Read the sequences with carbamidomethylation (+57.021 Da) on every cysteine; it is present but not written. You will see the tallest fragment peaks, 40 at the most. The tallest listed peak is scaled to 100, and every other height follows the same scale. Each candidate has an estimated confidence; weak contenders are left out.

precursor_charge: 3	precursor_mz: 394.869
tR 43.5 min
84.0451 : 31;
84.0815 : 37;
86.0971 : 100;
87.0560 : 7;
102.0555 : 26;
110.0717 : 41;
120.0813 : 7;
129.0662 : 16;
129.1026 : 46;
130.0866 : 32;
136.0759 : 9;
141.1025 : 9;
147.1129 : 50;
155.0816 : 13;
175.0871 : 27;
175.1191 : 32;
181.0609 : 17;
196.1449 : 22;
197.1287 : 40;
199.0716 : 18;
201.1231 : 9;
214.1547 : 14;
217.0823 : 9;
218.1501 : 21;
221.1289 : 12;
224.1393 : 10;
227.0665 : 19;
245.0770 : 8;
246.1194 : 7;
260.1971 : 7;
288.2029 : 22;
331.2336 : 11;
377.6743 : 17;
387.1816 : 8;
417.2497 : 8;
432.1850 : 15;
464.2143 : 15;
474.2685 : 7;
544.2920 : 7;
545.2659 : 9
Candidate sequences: {"QLPAHTDAW[+15.9949]K": "outside chance", "EKGKFEDMAK": "outside chance", "QLPAH[+15.9949]TDAWK": "outside chance"}
Precursor neutral mass: 1181.585 Da
Peak assignments for the first candidate:
- y1+ +K, 147.1129
- y6++, 387.1816
- y1-H2O+, 129.1026
- y1-NH3+, 130.0866
- b2-H2O+, 224.1393
- a2+, 214.1547
- imm Q-NH3, 84.0451
- imm K-NH3, 84.0815
- imm L/I, 86.0971
- imm H, 110.0717

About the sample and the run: Organisms in this study: Caenorhabditis elegans and Homo sapiens. Protease for the digest: trypsin. Fragmentation was carried out by HCD, with Q Exactive HF as the instrument.